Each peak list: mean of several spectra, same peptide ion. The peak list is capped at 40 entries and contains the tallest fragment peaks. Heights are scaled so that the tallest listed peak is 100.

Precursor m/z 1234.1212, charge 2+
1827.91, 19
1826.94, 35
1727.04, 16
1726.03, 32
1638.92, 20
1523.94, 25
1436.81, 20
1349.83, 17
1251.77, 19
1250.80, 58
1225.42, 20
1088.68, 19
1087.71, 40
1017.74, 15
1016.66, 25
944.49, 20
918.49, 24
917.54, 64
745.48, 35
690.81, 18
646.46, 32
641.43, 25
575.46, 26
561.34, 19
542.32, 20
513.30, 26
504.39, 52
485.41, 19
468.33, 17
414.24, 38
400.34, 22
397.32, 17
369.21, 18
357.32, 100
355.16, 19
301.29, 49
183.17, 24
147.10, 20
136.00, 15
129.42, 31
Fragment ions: 147.10 -> y1, 357.32 -> y3, 504.39 -> y4, 575.46 -> y5, 646.46 -> y6, 745.48 -> y7, 917.54 -> y9, 1016.66 -> y10, 1087.71 -> y11, 1250.80 -> y12, 1349.83 -> y13, 1436.81 -> y14, 1523.94 -> y15, 1638.92 -> y16, 1726.03 -> y17, 1826.94 -> y18, 400.34 -> b4, 513.30 -> b5, 641.43 -> b6, 944.49 -> b9, 485.41 -> a5, 1225.42 -> precursor-H2O++, 136.00 -> imm. Y, 918.49 -> y9 M+1, 1017.74 -> y10 M+1, 1088.68 -> y11 M+1, 1251.77 -> y12 M+1, 1727.04 -> y17 M+1, 1827.91 -> y18 M+1
Proposed sequence: VN[Deamidated]GQLQTSDSSVYAVGDVAAFPIK (confidence 90%); alternatively VNGQ[Deamidated]LQTSDSSVYAVGDVAAFPIK (confidence 10%)
Theoretical neutral mass: 2466.2278 Da | Explained intensity: 76% | Stretches of unproven order: V1-Q4, G16-D17, P22-I23

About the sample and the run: The material is from Zea mays. Spectra were acquired by HCD fragmentation. Fragments were measured at unit resolution, so match them within 0.5 m/z.